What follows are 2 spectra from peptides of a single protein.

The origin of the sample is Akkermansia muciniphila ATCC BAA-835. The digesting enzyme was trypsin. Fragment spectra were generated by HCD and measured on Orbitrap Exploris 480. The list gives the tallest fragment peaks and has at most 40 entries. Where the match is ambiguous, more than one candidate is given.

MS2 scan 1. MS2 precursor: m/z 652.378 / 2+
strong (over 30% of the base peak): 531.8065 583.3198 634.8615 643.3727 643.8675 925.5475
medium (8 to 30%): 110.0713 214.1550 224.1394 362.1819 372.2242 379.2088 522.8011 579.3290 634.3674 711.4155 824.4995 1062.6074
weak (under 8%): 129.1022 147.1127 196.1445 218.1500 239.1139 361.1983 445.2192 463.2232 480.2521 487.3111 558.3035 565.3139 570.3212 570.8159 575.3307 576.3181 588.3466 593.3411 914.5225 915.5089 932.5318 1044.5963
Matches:
1) QLHTIKPNPGAK, probability 99%
Matched peaks: [(110.0713, "immonium H"), (129.1022, "y1-H2O"), (147.1127, "y1"), (214.1550, "a2"), (218.1500, "y2"), (224.1394, "b2-H2O"), (239.1139, "int HT"), (361.1983, "b3-H2O"), (362.1819, "b3-NH3"), (372.2242, "y4"), (379.2088, "b3"), (480.2521, "b4"), (522.8011, "y10-H2O²⁺"), (531.8065, "y10²⁺"), (570.3212, "b11-H2O²⁺"), (570.8159, "b11-NH3²⁺"), (575.3307, "b5-H2O"), (576.3181, "b5-NH3"), (579.3290, "b11²⁺"), (583.3198, "y6"), (588.3466, "y11²⁺"), (593.3411, "b5"), (643.3727, "precursor-H2O²⁺"), (643.8675, "precursor-NH3²⁺"), (711.4155, "y7"), (824.4995, "y8"), (914.5225, "b8-H2O"), (915.5089, "b8-NH3"), (925.5475, "y9"), (932.5318, "b8"), (1044.5963, "y10-H2O"), (1062.6074, "y10")]

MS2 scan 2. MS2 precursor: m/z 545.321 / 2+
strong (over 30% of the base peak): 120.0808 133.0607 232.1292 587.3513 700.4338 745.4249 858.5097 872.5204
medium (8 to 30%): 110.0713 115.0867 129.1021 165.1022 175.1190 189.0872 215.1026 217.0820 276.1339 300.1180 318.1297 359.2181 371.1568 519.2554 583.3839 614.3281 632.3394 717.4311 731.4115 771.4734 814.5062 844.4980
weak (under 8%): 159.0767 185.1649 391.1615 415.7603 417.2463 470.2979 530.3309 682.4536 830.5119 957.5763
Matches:
1) FQDKILIVN, probability 99%
Matched peaks: [(120.0808, "immonium F"), (133.0607, "y1"), (215.1026, "y2-NH3"), (232.1292, "y2"), (276.1339, "b2"), (391.1615, "b3"), (470.2979, "int DKIL"), (519.2554, "b4"), (614.3281, "b5-H2O"), (632.3394, "b5"), (682.4536, "y6-NH3"), (717.4311, "a6"), (745.4249, "b6"), (814.5062, "y7"), (830.5119, "a7"), (858.5097, "b7"), (957.5763, "b8")]

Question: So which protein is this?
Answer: Large ribosomal subunit protein uL15 (rplO, B2UQM8).

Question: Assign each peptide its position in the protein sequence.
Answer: QLHTIKPNPGAK (3-14), FQDKILIVN (72-80).

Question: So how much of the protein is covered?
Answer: The sequence coverage is 21 of 152 residues, equal to 14%.